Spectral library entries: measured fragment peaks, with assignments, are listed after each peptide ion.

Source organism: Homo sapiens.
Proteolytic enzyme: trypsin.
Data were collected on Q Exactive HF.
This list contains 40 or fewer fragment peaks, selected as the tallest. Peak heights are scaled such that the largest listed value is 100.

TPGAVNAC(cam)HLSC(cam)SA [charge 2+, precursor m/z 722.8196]
picco 110.072: 58 H immonium
picco 133.043: 24 C(cam) immonium
picco 155.082: 55 internal PG
picco 171.113: 100 a2
picco 177.087: 21 y2
picco 199.108: 66 b2
picco 220.075: 18 internal SC(cam)-CO
picco 226.119: 85 internal PGA
picco 238.119: 30 b3-H2O
picco 248.070: 66 internal SC(cam)
picco 256.130: 75 b3
picco 297.193: 34
picco 299.172: 43 a4
picco 309.156: 23 b4-H2O
picco 325.187: 28 internal PGAV
picco 327.167: 75 b4
picco 337.118: 36 y3
picco 398.240: 18 a5
picco 404.182: 22
picco 408.225: 27 b5-H2O
picco 426.236: 20 b5
picco 440.709: 23
picco 454.707: 43 b9^2
picco 483.178: 28 internal NAC(cam)H
picco 596.261: 33
picco 672.297: 29 y13^2
picco 674.294: 52 y6
picco 683.292: 26
picco 695.331: 26
picco 710.304: 21
picco 807.360: 24
picco 823.390: 28
picco 834.324: 25 y7
picco 905.359: 23 y8
picco 908.408: 24 b9
picco 910.420: 19
picco 920.440: 17
picco 1019.405: 66 y9
picco 1118.471: 36 y10
picco 1246.533: 45 y12
Conf.: 99%

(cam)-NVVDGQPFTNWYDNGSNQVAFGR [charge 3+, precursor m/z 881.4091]
picco 127.050: 22
picco 127.087: 29
picco 136.076: 16 Y immonium
picco 143.118: 41
picco 144.077: 24 a1
picco 159.092: 37 W immonium
picco 171.113: 17
picco 172.072: 21 b1
picco 175.090: 36
picco 175.119: 53 y1
picco 203.085: 55
picco 217.133: 15
picco 232.140: 30 y2
picco 243.145: 91 a2
picco 260.106: 99
picco 262.086: 45
picco 271.140: 84 b2
picco 304.161: 17
picco 318.148: 24
picco 345.195: 46
picco 370.208: 19 b3
picco 373.191: 17
picco 379.209: 25 y3
picco 450.246: 45 y4
picco 451.228: 53
picco 549.314: 18 y5
picco 564.314: 71
picco 679.340: 25
picco 793.384: 94
picco 892.452: 91
picco 935.471: 25 y9
picco 1039.521: 97
picco 1049.512: 32 y10
picco 1126.553: 79
picco 1164.539: 41 y11
picco 1223.572: 24
picco 1240.596: 100
picco 1323.633: 67
picco 1327.601: 26 y12
picco 1387.630: 40
Conf.: 90%

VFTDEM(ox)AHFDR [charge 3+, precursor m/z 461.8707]
picco 110.071: 10 H immonium
picco 120.081: 100 F immonium
picco 129.103: 9
picco 132.102: 9
picco 136.076: 10
picco 147.113: 5
picco 157.133: 4
picco 171.076: 5
picco 175.119: 25 y1
picco 176.107: 7
picco 189.087: 7 internal TD-CO
picco 196.632: 6
picco 217.082: 15 internal TD
picco 219.149: 34 a2
picco 221.128: 7
picco 245.077: 5 internal DE
picco 247.144: 8 b2
picco 287.641: 8 y4^2
picco 290.146: 8 y2
picco 328.114: 4 internal TDE-H2O
picco 346.124: 5 internal TDE
picco 359.029: 6
picco 364.677: 4
picco 420.193: 11
picco 437.214: 22 y3
picco 452.192: 4 y7-H2O^2
picco 486.712: 6 y8-CH4SO^2
picco 518.710: 4 y8^2
picco 537.236: 9 y9-CH4SO^2
picco 538.262: 5
picco 569.235: 7 y9^2
picco 574.273: 23 y4
picco 645.310: 21 y5
picco 728.348: 17 y6-CH4SO
picco 775.372: 4
picco 792.345: 5 y6
picco 793.381: 5
picco 857.392: 11 y7-CH4SO
picco 921.387: 4 y7
picco 972.414: 7 y8-CH4SO
Conf.: 99%

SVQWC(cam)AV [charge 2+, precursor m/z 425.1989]
picco 110.072: 4
picco 114.092: 7
picco 116.016: 4
picco 118.086: 45 y1
picco 120.081: 21
picco 130.065: 46
picco 133.043: 13 C(cam) immonium
picco 136.076: 8
picco 143.118: 10
picco 157.133: 5
picco 159.092: 14 W immonium
picco 159.113: 100 a2
picco 177.102: 10
picco 187.108: 35 b2
picco 189.123: 16 y2
picco 204.080: 10 internal C(cam)A-CO
picco 228.135: 6 internal VQ
picco 232.075: 11 internal C(cam)A
picco 245.074: 9
picco 255.108: 7
picco 263.139: 12
picco 269.140: 6
picco 270.123: 8
picco 287.150: 10 internal QW-CO
picco 287.625: 4
picco 297.135: 10
picco 297.156: 5 b3-H2O
picco 298.119: 8
picco 315.145: 13 internal QW
picco 315.166: 31 b3
picco 329.091: 6
picco 347.118: 9 internal WC(cam)
picco 367.139: 9
picco 382.146: 5
picco 429.170: 4
picco 457.165: 4
picco 458.148: 9
picco 475.174: 8 internal QWC(cam)
picco 501.246: 9 b4
picco 570.269: 4
Conf.: 98%